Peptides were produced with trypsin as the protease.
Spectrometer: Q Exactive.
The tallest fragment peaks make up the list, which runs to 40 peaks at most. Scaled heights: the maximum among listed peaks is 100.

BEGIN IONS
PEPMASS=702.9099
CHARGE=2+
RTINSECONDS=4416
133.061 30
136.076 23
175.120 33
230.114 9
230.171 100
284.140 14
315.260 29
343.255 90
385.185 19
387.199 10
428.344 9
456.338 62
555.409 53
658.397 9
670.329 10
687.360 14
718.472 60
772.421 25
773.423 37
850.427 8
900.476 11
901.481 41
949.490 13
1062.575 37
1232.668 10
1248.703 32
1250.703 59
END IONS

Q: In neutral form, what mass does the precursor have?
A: A neutral mass of 1403.805 Da follows from (m/z − 1.00728) × 2.

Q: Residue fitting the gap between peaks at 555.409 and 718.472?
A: Gap: 163.063 | Match: tyrosine (Y) | Residue mass: 163.063

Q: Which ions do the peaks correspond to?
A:
175.120	y1 +R
687.360	y5
850.427	y6 +Y
949.490	y7 +V
1062.575	y8 +I
343.255	b1 +[+229.1629]-L
456.338	b2 +I
555.409	b3 +V
718.472	b4 +Y
387.199	y3-NH3
670.329	y5-NH3
315.260	a1
428.344	a2
230.114	internal TQ
284.140	internal PW
136.076	imm. Y
230.171	cleaved tag

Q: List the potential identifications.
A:
1. [+229.1629]-LIVYPWTQR, almost certain

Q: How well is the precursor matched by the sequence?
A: The calculated m/z equals 702.9137; accordingly, the error equals -5.4 ppm.

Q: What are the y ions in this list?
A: y1, y5, y6, y7 and y8.

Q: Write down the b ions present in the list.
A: b1, b2, b3 and b4.

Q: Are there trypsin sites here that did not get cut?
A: There are none.